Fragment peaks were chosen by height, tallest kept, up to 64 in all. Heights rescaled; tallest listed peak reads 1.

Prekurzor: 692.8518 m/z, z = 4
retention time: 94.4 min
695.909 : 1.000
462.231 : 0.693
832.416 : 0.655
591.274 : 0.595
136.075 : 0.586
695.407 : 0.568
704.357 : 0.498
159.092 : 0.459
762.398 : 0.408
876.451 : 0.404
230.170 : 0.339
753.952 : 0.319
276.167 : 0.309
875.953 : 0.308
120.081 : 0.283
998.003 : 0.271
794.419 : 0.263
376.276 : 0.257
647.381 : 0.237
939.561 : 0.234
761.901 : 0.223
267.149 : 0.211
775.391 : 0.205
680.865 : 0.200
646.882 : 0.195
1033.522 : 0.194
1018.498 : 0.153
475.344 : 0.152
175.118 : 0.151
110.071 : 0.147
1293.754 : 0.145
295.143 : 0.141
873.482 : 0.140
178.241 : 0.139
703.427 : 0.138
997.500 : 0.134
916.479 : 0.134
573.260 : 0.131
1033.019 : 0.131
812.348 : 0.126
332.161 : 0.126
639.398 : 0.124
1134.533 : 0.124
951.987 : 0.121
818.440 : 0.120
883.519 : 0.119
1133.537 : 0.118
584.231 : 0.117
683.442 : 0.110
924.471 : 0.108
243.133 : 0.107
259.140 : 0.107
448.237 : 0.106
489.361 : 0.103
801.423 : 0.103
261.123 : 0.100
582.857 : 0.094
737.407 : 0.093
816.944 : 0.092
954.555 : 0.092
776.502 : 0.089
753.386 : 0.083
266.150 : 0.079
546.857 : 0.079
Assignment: YPALHK(+229.16)PENQDIDWGALEGETR (prob. 99%)
Modified residues: a TMT 6/10/11-plex tag on K6; Monoisotopic mass: 2767.3768 Da; Mass error: +0.4 ppm; Matched intensity: 56%; Bonds covered: 13 of 21; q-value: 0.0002; Taxon: Felis catus; Order not shown by the fragments: Y1-P2, L4-K6, P7-D11, G19-E20
What each peak is: Imm-H = 110.071, Imm-Y = 136.075, Imm-W = 159.092, y1 = 175.118, whole tag = 230.170, int LE = 243.133, y2-NH3 = 259.140, b2 = 261.123, y2 = 276.167, b3 = 332.161, y4 = 462.231, y5-H2O = 573.260, int PENQD = 584.231, y5 = 591.274, y6 = 704.357, b11-NH3²⁺ = 753.386, b11²⁺ = 761.901, b11²⁺ iso1 = 762.398, y7 = 775.391, int PALHK(+229.16) = 776.502, b12²⁺ = 818.440, y8 = 832.416, b13²⁺ = 875.953, b13²⁺ iso1 = 876.451, b6 = 939.561, b15²⁺ = 997.500, b15²⁺ iso1 = 998.003, y9 = 1018.498, b16²⁺ = 1033.019, b16²⁺ iso1 = 1033.522

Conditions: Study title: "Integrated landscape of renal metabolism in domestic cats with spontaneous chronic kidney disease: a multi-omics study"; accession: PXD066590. Species sampled: Felis catus. Conditions of this sample: material: kidney medulla. Proteins were digested with trypsin. MS/MS acquired on Orbitrap Fusion Lumos.